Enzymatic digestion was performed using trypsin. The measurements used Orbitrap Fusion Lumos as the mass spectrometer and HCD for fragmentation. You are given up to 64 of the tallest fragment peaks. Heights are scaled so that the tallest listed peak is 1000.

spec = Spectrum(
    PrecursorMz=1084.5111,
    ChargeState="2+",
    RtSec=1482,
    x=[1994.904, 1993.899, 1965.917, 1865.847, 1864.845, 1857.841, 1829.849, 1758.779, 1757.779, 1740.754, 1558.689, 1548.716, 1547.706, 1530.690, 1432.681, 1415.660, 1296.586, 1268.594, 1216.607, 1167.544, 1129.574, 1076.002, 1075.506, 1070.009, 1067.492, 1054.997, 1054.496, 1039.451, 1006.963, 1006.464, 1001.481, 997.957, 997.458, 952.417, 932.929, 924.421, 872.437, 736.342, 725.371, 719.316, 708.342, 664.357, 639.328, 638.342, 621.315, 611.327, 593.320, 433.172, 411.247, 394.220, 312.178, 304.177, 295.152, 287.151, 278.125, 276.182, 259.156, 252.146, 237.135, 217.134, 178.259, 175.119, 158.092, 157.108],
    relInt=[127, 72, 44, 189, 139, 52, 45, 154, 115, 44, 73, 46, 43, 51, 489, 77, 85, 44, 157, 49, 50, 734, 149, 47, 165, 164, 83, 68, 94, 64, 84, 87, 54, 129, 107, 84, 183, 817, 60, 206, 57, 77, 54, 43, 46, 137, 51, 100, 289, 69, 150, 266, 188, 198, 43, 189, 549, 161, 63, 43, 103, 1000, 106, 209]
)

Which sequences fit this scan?
RFPGYDSESKEFNAEVHR
Chance of being right: 99%

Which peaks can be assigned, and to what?
y1-H2O: 157.108
y1-NH3: 158.092
y1: 175.119
internal VH: 237.135
a2: 276.182
b2-NH3: 287.151
y2-NH3: 295.152
b2: 304.177
y2: 312.178
y3-NH3: 394.220
y3: 411.247
internal PGYD: 433.172
y5-H2O: 593.320
y5: 611.327
b5: 621.315
y6-NH3: 708.342
b6-NH3: 719.316
y6: 725.371
b6: 736.342
y7: 872.437
y16-NH3++: 924.421
y16++: 932.929
b8: 952.417
b17++: 997.458
y17-NH3++: 997.957
y8: 1001.481
y17++: 1006.464
y17++ isotope: 1006.963
b9: 1039.451
precursor-H2O++: 1075.506
precursor-NH3++: 1076.002
y9: 1129.574
b10: 1167.544
y10: 1216.607
a11: 1268.594
b11: 1296.586
y12-NH3: 1415.660
y12: 1432.681
y13-NH3: 1530.690
y13: 1547.706
y13 isotope: 1548.716
b15-NH3: 1740.754
b15: 1757.779
b15 isotope: 1758.779
y16: 1864.845
y16 isotope: 1865.847
a17: 1965.917
b17: 1993.899
y17-NH3: 1994.904

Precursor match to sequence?
The m/z calculates to 1084.5114, so the error is -0.3 ppm.

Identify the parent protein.
Large ribosomal subunit protein uL18 (RPL5, P46777), residues 179 to 196.

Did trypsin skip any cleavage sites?
Missed after R1 and K10; count 2.

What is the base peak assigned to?
m/z 175.119 = y1; the last residue (R), charge 1+.